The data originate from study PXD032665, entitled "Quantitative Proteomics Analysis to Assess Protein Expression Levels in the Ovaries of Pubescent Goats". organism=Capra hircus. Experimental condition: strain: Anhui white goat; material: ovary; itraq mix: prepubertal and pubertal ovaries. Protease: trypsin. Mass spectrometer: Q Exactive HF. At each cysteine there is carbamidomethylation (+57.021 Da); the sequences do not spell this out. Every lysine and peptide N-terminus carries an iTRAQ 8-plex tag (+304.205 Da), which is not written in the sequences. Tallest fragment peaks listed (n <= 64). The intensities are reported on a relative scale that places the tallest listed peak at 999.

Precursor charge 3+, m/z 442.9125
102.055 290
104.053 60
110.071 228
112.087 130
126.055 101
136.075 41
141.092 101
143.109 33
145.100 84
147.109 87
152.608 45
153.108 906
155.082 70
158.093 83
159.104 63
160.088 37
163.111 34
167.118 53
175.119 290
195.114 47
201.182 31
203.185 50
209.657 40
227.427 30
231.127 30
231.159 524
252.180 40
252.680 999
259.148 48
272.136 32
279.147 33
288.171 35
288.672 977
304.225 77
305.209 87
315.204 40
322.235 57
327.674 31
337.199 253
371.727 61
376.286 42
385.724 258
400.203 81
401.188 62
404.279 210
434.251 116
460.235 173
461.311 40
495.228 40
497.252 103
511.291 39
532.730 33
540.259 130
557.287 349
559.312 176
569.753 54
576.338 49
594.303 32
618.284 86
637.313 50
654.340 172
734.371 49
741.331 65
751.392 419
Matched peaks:
  175.12 y1+
  460.24 y4+
  557.29 y5+
  279.15 y5++
  654.34 y6+
  327.67 y6++
  751.39 y7+
  461.31 b1+
  231.16 b1++
  576.34 b2+
  288.67 b2++
  337.20 b3++
  385.72 b4++
  434.25 b5++
  511.29 b7++
  158.09 y1-NH3+
  540.26 y5-NH3+
  637.31 y6-NH3+
  734.37 y7-NH3+
  559.31 b2-NH3+
  155.08 internal PG
  167.12 internal PP-CO
  195.11 internal PP
  104.05 immonium M
  112.09 immonium R-NH3
Proposed sequence: RDPPPPGMR, firm
Molecular formula: C50[13C]7H95N18[15N]O15S; Error: -1.8 ppm; Explained intensity: 50%; Backbone bonds with an ion: 7 of 8; From protein: Protein scribble homolog (SCRIB, A0A452F8T4); Measured neutral mass: 1325.716 Da